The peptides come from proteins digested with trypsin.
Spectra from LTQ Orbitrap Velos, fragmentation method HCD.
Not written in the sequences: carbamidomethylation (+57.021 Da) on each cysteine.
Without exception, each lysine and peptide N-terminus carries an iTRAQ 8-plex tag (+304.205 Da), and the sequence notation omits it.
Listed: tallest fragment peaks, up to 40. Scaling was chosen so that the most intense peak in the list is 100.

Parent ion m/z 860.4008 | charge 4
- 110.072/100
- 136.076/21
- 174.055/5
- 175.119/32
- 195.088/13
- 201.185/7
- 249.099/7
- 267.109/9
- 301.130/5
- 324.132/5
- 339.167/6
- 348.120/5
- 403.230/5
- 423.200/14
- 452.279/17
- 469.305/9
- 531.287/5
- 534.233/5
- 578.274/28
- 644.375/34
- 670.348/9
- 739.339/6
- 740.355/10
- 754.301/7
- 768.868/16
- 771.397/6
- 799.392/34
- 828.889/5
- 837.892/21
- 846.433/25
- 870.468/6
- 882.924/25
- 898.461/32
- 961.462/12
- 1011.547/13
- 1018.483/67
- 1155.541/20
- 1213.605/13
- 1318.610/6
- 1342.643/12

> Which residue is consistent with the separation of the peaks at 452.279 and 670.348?
The separation is 218.069, consistent with tryptophan (W) with dioxidation at residue mass 218.069.

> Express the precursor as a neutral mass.
3437.574 Da, where the mass equals 4 times (m/z − 1.00728).

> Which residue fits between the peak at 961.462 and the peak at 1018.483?
The spacing comes out at 57.021. That corresponds to glycine (G), residue mass 57.021.

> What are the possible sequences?
1) FW[Dioxidation]EVISDEHGIDPTGTYHGDSDLQLDR [90%]

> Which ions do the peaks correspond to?
110.072 H immonium, 136.076 Y immonium, 175.119 y1, 195.088 int HG, 249.099 int EH-18, 267.109 int EH, 301.130 int YH, 324.132 int EHG, 348.120 int W[Dioxidation]E, 403.230 y3, 423.200 int HGID, 452.279 b1, 531.287 y4, 578.274 y10^2, 644.375 y5, 670.348 b2, 740.355 b9^2, 768.868 b10^2, 771.397 a3, 799.392 b3, 828.889 y15-18^2, 837.892 y15^2, 846.433 y7, 870.468 a4, 882.924 b12^2, 898.461 b4, 961.462 y8, 1011.547 b5, 1018.483 y9, 1155.541 y10, 1213.605 b7, 1318.610 y11, 1342.643 b8

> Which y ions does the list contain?
y1, y3, y4, y5, y7, y8, y9, y10, y11 and y15.

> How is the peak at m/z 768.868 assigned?
The peak at m/z 768.868 belongs to b10^2, i.e. the first 10 residues (FWEVISDEHG), charge 2+.